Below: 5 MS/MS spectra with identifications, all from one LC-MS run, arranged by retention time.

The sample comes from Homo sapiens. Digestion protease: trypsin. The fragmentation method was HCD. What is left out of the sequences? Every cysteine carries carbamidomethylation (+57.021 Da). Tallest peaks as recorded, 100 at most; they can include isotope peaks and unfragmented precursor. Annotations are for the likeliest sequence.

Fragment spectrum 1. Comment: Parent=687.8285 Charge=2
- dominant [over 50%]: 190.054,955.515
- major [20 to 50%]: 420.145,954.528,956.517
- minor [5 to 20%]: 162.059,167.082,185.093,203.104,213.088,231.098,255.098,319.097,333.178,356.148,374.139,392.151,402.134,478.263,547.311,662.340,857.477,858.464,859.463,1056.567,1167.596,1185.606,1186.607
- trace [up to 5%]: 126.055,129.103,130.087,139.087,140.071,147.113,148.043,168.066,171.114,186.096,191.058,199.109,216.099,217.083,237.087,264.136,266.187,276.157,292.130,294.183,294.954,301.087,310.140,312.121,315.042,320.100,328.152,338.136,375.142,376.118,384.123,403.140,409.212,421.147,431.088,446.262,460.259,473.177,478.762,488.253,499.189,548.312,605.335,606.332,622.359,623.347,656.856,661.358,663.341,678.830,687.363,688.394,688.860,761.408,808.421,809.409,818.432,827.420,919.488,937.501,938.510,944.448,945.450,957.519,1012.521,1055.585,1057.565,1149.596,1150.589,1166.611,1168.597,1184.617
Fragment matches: y1 at 147.113, y2 at 276.157, y3 at 333.178, y4 at 446.262, y5 at 547.311, y6 at 661.358, y8 at 857.477, y9 at 954.528, y10 at 1055.585, y11 at 1184.617, y1-H2O at 129.103, y1-NH3 at 130.087, y9-NH3 at 937.501, y11-H2O at 1166.611, y11-NH3 at 1167.596, p-H2O++ at 678.830, y5 isotope at 548.312, y9-NH3 isotope at 938.510, y11-NH3 isotope at 1168.597
Putative peptide: [Carbamyl]-M[Oxidation]ETPPVNTIGEK, 90%
PTMs: carbamylation on the N-terminus and oxidation on M1
Theoretical neutral mass: 1373.6497 Da
Explained intensity: 13%
Bond coverage: 10 of 11

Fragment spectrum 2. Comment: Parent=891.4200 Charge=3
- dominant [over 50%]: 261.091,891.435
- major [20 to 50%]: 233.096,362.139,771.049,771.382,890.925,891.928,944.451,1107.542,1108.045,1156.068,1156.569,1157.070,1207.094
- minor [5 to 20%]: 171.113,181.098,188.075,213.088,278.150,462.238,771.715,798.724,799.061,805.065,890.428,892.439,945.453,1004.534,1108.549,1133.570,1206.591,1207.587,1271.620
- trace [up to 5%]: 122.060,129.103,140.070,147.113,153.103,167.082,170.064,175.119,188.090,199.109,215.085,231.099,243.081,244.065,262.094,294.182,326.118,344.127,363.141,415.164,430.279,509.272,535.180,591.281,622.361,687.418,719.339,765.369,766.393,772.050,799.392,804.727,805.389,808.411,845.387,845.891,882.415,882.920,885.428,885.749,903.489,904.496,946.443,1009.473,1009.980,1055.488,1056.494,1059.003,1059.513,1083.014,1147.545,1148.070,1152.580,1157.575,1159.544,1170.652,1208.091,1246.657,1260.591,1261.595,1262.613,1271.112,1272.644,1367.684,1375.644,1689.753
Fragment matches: y1 at 147.113, y3 at 462.238, y4 at 591.281, y5 at 719.339, y7 at 944.451, y9 at 1159.544, y10 at 1260.591, y14++ at 845.387, y17++ at 1009.473, y19++ at 1107.542, y20++ at 1156.068, y20+++ at 771.049, y21++ at 1206.591, y21+++ at 804.727, y22++ at 1271.112, b2 at 261.091, b3 at 362.139, y1-H2O at 129.103, y8-NH3 at 1055.488, y20-NH3++ at 1147.545, b2-H2O at 243.081, b3-H2O at 344.127, a2 at 233.096, p-H2O+++ at 885.428, p-NH3+++ at 885.749, IG internal at 171.113, TP-H2O internal at 181.098, TP internal at 199.109, ET-H2O internal at 213.088, ET internal at 231.099, PPV internal at 294.182, PPVNT internal at 509.272, PPVNTI internal at 622.361, b2 isotope at 262.094, b3 isotope at 363.141, y20+++ isotope at 771.382, y20+++ 2nd isotope at 771.715, y20+++ 3rd isotope at 772.050, y21+++ isotope at 805.065, y14++ isotope at 845.891, y7 isotope at 945.453, y17++ isotope at 1009.980, y8-NH3 isotope at 1056.494, y19++ isotope at 1108.045, y19++ 2nd isotope at 1108.549, y20++ isotope at 1156.569, y20++ 2nd isotope at 1157.070, y20++ 3rd isotope at 1157.575, y21++ isotope at 1207.094, y21++ 2nd isotope at 1207.587, y21++ 3rd isotope at 1208.091, y10 isotope at 1261.595, y22++ isotope at 1271.620
Putative peptide: METPPVNTIGEKDTSQPQQEWEK, 90%
PTMs: none
Theoretical neutral mass: 2671.2436 Da
Explained intensity: 64%
Bond coverage: 13 of 22

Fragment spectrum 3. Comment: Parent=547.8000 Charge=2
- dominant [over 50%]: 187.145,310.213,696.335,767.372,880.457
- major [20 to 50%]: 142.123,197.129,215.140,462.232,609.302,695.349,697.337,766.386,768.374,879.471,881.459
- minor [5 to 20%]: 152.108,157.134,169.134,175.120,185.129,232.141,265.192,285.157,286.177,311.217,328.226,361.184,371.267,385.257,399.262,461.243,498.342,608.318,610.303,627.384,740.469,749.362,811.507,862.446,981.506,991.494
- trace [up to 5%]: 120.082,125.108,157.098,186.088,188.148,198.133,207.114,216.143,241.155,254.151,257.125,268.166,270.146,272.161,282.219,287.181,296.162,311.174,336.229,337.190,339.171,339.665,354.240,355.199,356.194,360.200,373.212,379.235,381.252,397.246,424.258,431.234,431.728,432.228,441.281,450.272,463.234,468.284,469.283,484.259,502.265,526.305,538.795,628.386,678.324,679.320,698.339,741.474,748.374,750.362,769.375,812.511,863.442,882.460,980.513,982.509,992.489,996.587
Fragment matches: y1 at 175.120, y2 at 232.141, y3 at 361.184, y4 at 462.232, y5 at 609.302, y6 at 696.335, y7 at 767.372, y8 at 880.457, y9 at 981.506, b2 at 215.140, b3 at 328.226, b4 at 399.262, y6-H2O at 678.324, y6-H2O++ at 339.665, y7-H2O at 749.362, y8-H2O at 862.446, y8-H2O++ at 431.728, b2-H2O at 197.129, b3-H2O at 310.213, b4-H2O at 381.252, b5-H2O at 468.284, a2 at 187.145, a4 at 371.267, p-H2O++ at 538.795, LA-CO internal at 157.134, LA internal at 185.129, LAS-H2O internal at 254.151, TLA-H2O internal at 268.166, LAS internal at 272.161, TLA internal at 286.177, TLAS internal at 373.212, imm F at 120.082, a2 isotope at 188.148, b2-H2O isotope at 198.133, b2 isotope at 216.143, TLA internal isotope at 287.181, b3-H2O isotope at 311.217, y8-H2O++ isotope at 432.228, y4 isotope at 463.234, b5-H2O isotope at 469.283, y5 isotope at 610.303, y6 isotope at 697.337, y6 2nd isotope at 698.339, y7-H2O isotope at 750.362, y7 isotope at 768.374, y7 2nd isotope at 769.375, y8 isotope at 881.459, y8 2nd isotope at 882.460, y9 isotope at 982.509
Putative peptide: LTLASFTQ[Deamidated]GR, 99%
PTMs: deamidation on Q8
Theoretical neutral mass: 1093.5768 Da
Explained intensity: 72%
Bond coverage: 9 of 9

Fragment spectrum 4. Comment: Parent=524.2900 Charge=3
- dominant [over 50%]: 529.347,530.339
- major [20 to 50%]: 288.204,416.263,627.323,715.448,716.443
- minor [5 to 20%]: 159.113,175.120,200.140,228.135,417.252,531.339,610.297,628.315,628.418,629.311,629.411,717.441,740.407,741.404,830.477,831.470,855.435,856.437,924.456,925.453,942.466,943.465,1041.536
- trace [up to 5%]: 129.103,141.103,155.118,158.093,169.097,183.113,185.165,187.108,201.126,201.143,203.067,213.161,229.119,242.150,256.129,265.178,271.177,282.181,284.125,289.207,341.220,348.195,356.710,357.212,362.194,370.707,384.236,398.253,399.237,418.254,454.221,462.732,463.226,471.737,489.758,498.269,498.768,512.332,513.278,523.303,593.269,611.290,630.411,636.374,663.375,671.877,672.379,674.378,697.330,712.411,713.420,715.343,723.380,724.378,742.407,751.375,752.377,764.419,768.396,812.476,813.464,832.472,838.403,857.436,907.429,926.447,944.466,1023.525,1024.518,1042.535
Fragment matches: y1 at 175.120, y2 at 288.204, y3 at 416.263, y4 at 529.347, y4++ at 265.178, y5 at 628.418, y6 at 715.448, y7 at 830.477, y11++ at 671.877, b2 at 228.135, b3 at 384.236, b4 at 513.278, b5 at 627.323, b6 at 740.407, b6++ at 370.707, b7 at 855.435, b8 at 942.466, b8++ at 471.737, b9 at 1041.536, y1-NH3 at 158.093, y2-NH3 at 271.177, y3-H2O at 398.253, y3-NH3 at 399.237, b5-NH3 at 610.297, b6-NH3 at 723.380, b6-NH3++ at 362.194, b7-NH3 at 838.403, b8-H2O at 924.456, b8-H2O++ at 462.732, b8-NH3++ at 463.226, b9-H2O at 1023.525, b9-NH3 at 1024.518, a2 at 200.140, a6 at 712.411, SV-CO internal at 159.113, SV-H2O internal at 169.097, VI-CO internal at 185.165, SV internal at 187.108, DS internal at 203.067, VI internal at 213.161, LD internal at 229.119, IQ internal at 242.150, VIQ internal at 341.220, a2 isotope at 201.143, y2 isotope at 289.207, y11++ isotope at 672.379, a6 isotope at 713.420, b6-NH3 isotope at 724.378, b6 isotope at 741.404, b6 2nd isotope at 742.407, b7 isotope at 856.437, b7 2nd isotope at 857.436, b8-H2O isotope at 925.453, b8 isotope at 943.465, b8 2nd isotope at 944.466, b9 isotope at 1042.535
Putative peptide: NLRENLDSVIQIR as its M+1 isotope, 90%
PTMs: none
Theoretical neutral mass: 1568.8635 Da
Explained intensity: 66%
Bond coverage: 11 of 12

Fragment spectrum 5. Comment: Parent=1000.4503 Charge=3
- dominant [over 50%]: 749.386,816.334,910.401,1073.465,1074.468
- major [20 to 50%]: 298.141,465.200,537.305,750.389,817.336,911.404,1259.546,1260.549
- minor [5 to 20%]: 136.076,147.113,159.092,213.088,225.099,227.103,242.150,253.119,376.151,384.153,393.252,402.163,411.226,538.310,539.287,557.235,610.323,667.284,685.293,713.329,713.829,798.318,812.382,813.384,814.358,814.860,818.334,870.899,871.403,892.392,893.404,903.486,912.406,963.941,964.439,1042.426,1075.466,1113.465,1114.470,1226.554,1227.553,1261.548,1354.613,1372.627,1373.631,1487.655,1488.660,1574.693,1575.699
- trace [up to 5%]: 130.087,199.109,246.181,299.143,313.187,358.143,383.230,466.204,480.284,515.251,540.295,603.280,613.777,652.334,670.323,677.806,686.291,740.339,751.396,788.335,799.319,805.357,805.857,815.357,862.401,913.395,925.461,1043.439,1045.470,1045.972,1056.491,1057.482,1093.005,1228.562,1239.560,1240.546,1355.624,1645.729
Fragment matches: y1 at 147.113, y2 at 246.181, y3 at 393.252, y4 at 480.284, y5 at 537.305, y6 at 652.334, y7 at 749.386, b2 at 225.099, b6 at 557.235, b7 at 685.293, b8 at 816.334, b9 at 913.395, b10 at 1042.426, b11 at 1113.465, b12 at 1226.554, b12++ at 613.777, b13 at 1354.613, b13++ at 677.806, b14++ at 713.329, b16++ at 814.358, b17++ at 870.899, b18++ at 963.941, b19++ at 1045.470, y1-NH3 at 130.087, y8-NH3 at 892.392, y10-H2O at 1240.546, b7-H2O at 667.284, b8-H2O at 798.318, b16-H2O++ at 805.357, a8 at 788.335, PEA internal at 298.141, ALQ internal at 313.187, MPE internal at 358.143, QASD internal at 402.163, PEAL internal at 411.226, PEALQ internal at 539.287, PDGSFV internal at 603.280, PEALQA internal at 610.323, imm Y at 136.076, imm W at 159.092, PEA internal isotope at 299.143, y5 isotope at 538.310, PEALQ internal isotope at 540.295, b7 isotope at 686.291, b14++ isotope at 713.829, y7 isotope at 750.389, y7 2nd isotope at 751.396, b8-H2O isotope at 799.319, b16-H2O++ isotope at 805.857, b16++ isotope at 814.860, b16++ 2nd isotope at 815.357, b8 isotope at 817.336, b8 2nd isotope at 818.334, b17++ isotope at 871.403, b18++ isotope at 964.439, b19++ isotope at 1045.972, b11 isotope at 1114.470, b12 isotope at 1227.553, b12 2nd isotope at 1228.562, b13 isotope at 1355.624
Putative peptide: SHGSTSQMPEALQASDLWYCPDGSFVK as its M+1 isotope, 90%
PTMs: only the fixed ones
Theoretical neutral mass: 2997.3273 Da
Explained intensity: 48%
Bond coverage: 21 of 26